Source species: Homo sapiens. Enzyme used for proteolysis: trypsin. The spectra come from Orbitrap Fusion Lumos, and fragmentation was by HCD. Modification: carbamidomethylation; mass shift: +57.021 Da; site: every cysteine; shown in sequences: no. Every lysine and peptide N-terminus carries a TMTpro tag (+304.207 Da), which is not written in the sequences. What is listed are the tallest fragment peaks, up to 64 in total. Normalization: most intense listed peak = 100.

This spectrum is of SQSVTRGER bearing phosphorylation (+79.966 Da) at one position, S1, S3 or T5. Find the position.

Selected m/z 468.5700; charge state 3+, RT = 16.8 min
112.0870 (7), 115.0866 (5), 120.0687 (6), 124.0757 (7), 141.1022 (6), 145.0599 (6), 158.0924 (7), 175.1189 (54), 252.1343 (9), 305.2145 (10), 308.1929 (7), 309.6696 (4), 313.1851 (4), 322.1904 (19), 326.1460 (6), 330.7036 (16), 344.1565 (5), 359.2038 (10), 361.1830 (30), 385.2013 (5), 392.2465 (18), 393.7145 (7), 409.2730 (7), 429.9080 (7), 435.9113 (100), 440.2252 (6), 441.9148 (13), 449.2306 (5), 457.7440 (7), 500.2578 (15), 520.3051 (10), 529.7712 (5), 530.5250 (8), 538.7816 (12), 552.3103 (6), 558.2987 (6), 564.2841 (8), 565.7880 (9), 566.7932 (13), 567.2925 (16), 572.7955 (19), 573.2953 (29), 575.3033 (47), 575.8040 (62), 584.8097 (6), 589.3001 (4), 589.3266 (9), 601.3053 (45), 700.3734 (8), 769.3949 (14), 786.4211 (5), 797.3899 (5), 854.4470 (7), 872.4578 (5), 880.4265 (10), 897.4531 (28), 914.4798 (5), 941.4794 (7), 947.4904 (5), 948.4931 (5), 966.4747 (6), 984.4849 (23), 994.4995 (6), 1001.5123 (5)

There is a fit between b1 at 392.2465 and b2 at 520.3051 and S3, and none between b1 at 392.2465 and b2 at 520.3051 and S1. The ion evidence from y5++ at 309.6696 and y6++ at 359.2038 matches a modified S3 and not a modification on T5. The modification is placed on S3, which gives SQS(ph)VTRGER.

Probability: 99%
What each peak is:
112.0870  immonium R-NH3
158.0924  y1-NH3
175.1189  y1
305.2145  tag ion
309.6696  y5++
344.1565  y3-NH3
359.2038  y6++
361.1830  y3
392.2465  b1
393.7145  y7-H3PO4++
435.9113  p-H3PO4+++
457.7440  y8-H3PO4++
500.2578  y4-NH3
520.3051  b2
589.3266  b3-H3PO4
601.3053  y5-NH3
700.3734  y6-NH3
786.4211  y7-H3PO4
914.4798  y8-H3PO4